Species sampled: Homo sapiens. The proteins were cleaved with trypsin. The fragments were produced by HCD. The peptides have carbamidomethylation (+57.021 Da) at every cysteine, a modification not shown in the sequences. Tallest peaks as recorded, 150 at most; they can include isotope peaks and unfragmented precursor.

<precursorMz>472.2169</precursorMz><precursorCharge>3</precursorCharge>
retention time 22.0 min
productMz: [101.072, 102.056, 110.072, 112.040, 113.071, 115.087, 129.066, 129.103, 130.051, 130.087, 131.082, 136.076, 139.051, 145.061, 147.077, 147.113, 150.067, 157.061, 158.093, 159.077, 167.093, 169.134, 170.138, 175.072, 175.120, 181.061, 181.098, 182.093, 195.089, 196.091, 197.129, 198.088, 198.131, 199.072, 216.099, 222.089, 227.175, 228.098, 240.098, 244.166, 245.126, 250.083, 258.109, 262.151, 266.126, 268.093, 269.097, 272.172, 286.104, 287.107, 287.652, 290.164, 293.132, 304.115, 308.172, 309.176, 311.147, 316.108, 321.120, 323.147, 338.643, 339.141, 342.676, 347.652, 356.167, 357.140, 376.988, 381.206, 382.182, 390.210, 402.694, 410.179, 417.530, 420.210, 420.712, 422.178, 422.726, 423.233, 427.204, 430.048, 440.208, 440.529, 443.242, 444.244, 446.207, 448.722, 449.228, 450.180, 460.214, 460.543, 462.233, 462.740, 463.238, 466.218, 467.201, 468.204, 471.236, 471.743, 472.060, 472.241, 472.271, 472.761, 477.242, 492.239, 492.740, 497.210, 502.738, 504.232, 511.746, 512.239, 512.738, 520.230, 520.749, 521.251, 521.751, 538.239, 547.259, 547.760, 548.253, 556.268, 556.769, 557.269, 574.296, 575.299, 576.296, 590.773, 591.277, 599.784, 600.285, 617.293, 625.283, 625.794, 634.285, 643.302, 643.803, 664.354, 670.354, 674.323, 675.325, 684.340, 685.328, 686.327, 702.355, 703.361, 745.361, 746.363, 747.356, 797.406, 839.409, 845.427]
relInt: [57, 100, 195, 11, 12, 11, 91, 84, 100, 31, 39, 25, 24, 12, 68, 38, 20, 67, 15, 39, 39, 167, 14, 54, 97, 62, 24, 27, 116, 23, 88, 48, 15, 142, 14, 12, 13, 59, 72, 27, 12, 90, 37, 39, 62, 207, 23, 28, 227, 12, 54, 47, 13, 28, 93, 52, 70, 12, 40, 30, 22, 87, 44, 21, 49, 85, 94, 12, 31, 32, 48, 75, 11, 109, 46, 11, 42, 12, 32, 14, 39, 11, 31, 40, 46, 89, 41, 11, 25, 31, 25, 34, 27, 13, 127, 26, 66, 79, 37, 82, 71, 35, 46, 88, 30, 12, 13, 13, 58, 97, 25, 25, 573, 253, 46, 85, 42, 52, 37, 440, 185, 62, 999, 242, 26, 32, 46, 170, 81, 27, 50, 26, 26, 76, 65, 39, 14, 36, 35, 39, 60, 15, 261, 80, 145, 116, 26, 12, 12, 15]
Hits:
1) [Acetyl]-SSSAGSGHQPSQSR - very strong, 99%
PTMs: acetylation on the N-terminus
Precursor mass error: +3.9 ppm
Explained intensity: 65%
Backbone bonds with an ion: 13 of 13
Protein match: Eukaryotic translation initiation factor 4E-binding protein 2 (EIF4EBP2, Q13542)
Residues: 2-15
Residues the ladder does not order: none
Peak annotations: 101.072 imm(Q), 102.056 a1, 110.072 imm(H), 129.066 int AG, 130.051 b1, 131.082 int SA-CO, 145.061 int GS, 147.077 int SS-CO, 157.061 int SS-H2O, 158.093 y1-NH3, 159.077 int SA, 167.093 int GH-CO, 175.072 int SS, 175.120 y1, 195.089 int GH, 196.091 int GH iso1, 198.088 int SQ-H2O, 199.072 b2-H2O, 216.099 int SQ, 245.126 y2-NH3, 262.151 y2, 266.126 int HQ, 286.104 b3-H2O, 287.107 b3-H2O iso1, 287.652 y5 2+, 304.115 b3, 323.147 int GHQ, 339.141 int GSGH, 342.676 y6-H2O 2+, 357.140 b4-H2O, 390.210 y3, 410.179 int SGHQ, 420.210 y7 2+, 420.712 y7 2+ iso1, 440.208 y8-NH3 2+, 448.722 y8 2+, 460.214 y4-NH3, 477.242 y4, 492.239 y9 2+, 492.740 y9 2+ iso1, 511.746 y10-H2O 2+, 512.239 y10-NH3 2+, 512.738 y10-NH3 2+ iso1, 520.749 y10 2+, 521.251 y10 2+ iso1, 521.751 y10 2+ iso2, 547.259 y11-H2O 2+, 547.760 y11-H2O 2+ iso1, 556.268 y11 2+, 556.769 y11 2+ iso1, 557.269 y11 2+ iso2, 574.296 y5, 575.299 y5 iso1, 590.773 y12-H2O 2+, 591.277 y12-H2O 2+ iso1, 599.784 y12 2+, 600.285 y12 2+ iso1, 643.302 y13 2+, 643.803 y13 2+ iso1, 684.340 y6-H2O, 685.328 y6-NH3, 686.327 y6-NH3 iso1, 702.355 y6, 703.361 y6 iso1, 839.409 y7